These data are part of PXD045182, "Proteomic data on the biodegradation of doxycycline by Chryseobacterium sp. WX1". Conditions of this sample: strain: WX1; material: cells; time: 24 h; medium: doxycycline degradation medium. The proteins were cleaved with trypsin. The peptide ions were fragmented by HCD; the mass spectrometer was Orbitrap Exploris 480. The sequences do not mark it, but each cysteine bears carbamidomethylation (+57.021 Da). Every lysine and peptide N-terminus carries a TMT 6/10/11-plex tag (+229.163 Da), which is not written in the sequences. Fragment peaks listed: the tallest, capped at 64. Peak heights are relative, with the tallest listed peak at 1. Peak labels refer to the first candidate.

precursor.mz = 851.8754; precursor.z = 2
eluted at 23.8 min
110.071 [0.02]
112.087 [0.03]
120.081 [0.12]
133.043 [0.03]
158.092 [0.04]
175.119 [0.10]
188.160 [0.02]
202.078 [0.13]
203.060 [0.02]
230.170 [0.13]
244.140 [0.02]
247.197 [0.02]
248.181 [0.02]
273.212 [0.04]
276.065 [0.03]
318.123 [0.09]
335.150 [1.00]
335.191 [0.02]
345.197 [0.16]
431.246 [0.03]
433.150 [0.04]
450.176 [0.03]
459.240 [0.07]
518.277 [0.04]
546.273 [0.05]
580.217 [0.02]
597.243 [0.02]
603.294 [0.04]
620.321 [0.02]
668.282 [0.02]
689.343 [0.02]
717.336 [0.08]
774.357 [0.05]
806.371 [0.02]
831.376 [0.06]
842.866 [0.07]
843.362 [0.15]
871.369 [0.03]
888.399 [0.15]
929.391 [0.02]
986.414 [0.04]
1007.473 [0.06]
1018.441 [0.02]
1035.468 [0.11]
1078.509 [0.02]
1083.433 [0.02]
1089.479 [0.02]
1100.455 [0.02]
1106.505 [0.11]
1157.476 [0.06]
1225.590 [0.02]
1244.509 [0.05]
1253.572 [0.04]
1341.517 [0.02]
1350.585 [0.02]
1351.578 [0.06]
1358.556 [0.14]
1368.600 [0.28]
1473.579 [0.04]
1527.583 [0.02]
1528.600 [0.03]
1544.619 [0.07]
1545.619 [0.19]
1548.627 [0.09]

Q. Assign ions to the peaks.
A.
- 335.150: y2
- 1368.600: b12
- 345.197: b1
- 843.362: prec-NH3++
- 888.399: b8
- 1358.556: y13
- 230.170: intact tag
- 120.081: immonium F
- 1106.505: b10
- 1035.468: b9
- 175.119: y1
- 318.123: y2-NH3
- 717.336: b5
- 459.240: b2
- 842.866: prec-H2O++
- 1007.473: a9
- 1351.578: b12-NH3
- 1157.476: y11
- 831.376: b7
- 546.273: b3
- 1244.509: y12
- 774.357: b6
- 986.414: y9
- 518.277: a3
- 158.092: y1-NH3
- 1253.572: b11
- 603.294: b4
- 433.150: y3-NH3
- 450.176: y3
- 431.246: a2
- 133.043: immonium C(cam)
- 276.065: internal DC
- 112.087: immonium R-NH3
- 871.369: b8-NH3
- 668.282: y5
- 689.343: a5
- 580.217: y4-NH3
- 929.391: y8
- 1083.433: y10-NH3
- 597.243: y4
- 1078.509: a10
- 1350.585: b12-H2O
- 1018.441: b9-NH3
- 1341.517: y13-NH3
- 1100.455: y10
- 1089.479: b10-NH3

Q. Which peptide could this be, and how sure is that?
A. {"DNSGNGGGFAFDCR": "very high"}

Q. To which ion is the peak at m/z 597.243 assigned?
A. m/z 597.243 is due to y4, that is, the last 4 residues (FDCR), charge 1+.

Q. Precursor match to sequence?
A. From the calculated m/z, 851.8757, an error of -0.3 ppm follows.